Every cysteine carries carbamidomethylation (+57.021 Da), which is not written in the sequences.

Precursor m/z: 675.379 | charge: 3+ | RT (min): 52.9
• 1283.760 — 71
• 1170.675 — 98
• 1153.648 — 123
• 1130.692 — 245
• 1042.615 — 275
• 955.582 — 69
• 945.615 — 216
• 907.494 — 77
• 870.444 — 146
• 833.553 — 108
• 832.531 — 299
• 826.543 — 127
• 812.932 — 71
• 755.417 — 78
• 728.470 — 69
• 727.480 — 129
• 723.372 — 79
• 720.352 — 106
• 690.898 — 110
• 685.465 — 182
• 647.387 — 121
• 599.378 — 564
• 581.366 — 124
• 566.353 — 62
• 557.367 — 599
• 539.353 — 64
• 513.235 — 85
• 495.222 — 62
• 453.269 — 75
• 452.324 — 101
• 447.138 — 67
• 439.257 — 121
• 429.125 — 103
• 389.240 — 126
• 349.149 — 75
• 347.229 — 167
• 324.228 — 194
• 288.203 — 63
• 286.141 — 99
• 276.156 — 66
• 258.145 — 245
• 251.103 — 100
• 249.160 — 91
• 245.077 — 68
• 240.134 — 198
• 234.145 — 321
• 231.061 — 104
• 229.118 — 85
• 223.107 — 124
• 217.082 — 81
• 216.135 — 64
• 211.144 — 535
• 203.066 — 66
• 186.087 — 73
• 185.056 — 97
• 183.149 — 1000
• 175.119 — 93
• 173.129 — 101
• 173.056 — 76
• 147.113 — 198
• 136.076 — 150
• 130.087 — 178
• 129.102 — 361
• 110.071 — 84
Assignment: PILDNSTLQSEVKPILEK, confident
Mods: none; Molecular formula: C90H154N22O30; Calculated mass: 2023.1201 Da; Matched intensity: 50%; Organism: Homo sapiens; Residues the ladder does not order: P1-I2, N5-T7, P14-I15
Ion assignments: 129.102 = y1-H2O+; 130.087 = y1-NH3+; 147.113 = y1+; 183.149 = a2+; 211.144 = b2+; 217.082 = int SE; 229.118 = int LD; 258.145 = y2-H2O+; 276.156 = y2+; 324.228 = b3+; 389.240 = y3+; 439.257 = b4+; 452.324 = int KPIL; 453.269 = int PILE; 581.366 = y5-H2O+; 599.378 = y5+; 723.372 = b7-H2O+; 727.480 = y6+; 826.543 = y7+; 907.494 = y16++; 955.582 = y8+; 1042.615 = y9+; 1153.648 = y10-NH3+; 1170.675 = y10+; 1283.760 = y11+

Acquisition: This one is from Homo sapiens. Precursors were fragmented using HCD.